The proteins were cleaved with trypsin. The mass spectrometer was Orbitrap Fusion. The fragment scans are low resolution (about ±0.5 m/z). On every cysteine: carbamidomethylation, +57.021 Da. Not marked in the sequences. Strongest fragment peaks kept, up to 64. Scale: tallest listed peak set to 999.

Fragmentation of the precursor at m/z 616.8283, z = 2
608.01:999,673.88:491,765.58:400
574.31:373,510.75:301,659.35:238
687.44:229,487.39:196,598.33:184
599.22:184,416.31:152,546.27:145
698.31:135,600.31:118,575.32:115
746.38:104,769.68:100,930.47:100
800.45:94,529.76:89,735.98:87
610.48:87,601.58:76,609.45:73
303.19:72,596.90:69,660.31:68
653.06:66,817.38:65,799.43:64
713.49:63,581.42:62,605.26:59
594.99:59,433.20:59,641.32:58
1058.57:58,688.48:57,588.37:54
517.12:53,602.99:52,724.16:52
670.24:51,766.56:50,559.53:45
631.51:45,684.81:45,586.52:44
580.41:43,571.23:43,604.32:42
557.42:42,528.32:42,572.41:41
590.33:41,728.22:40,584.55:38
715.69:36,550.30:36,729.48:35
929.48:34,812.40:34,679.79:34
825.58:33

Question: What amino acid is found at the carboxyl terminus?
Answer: R, that is, arginine.

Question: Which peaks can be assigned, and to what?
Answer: 303.19: y(2)+ +QR | 416.31: y(3)+ +L | 487.39: y(4)+ +A | 574.31: y(5)+ +S | 687.44: y(6)+ +L | 800.45: y(7)+ +L | 929.48: y(8)+ +E | 529.76: y(9)++ +E | 433.20: b(4)+ | 546.27: b(5)+ +L | 659.35: b(6)+ +L | 746.38: b(7)+ +S | 817.38: b(8)+ +A | 930.47: b(9)+ +L | 557.42: y(5)-NH3+ | 528.32: b(5)-H2O+ | 641.32: b(6)-H2O+ | 799.43: b(8)-H2O+ | 608.01: parent-H2O++ | 575.32: y(5)+ iso1 | 660.31: b(6)+ iso1 | 688.48: y(6)+ iso1

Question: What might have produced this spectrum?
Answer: SSEELLSALQR [very strong, 99%]

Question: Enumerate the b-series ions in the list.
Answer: b4, b5, b6, b7, b8 and b9.

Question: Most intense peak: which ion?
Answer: At m/z 608.01 the ion is parent-H2O++, which denotes the whole peptide after loss of water.

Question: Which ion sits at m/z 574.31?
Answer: The m/z 574.31 peak is y(5)+, meaning the last 5 residues (SALQR), charge 1+.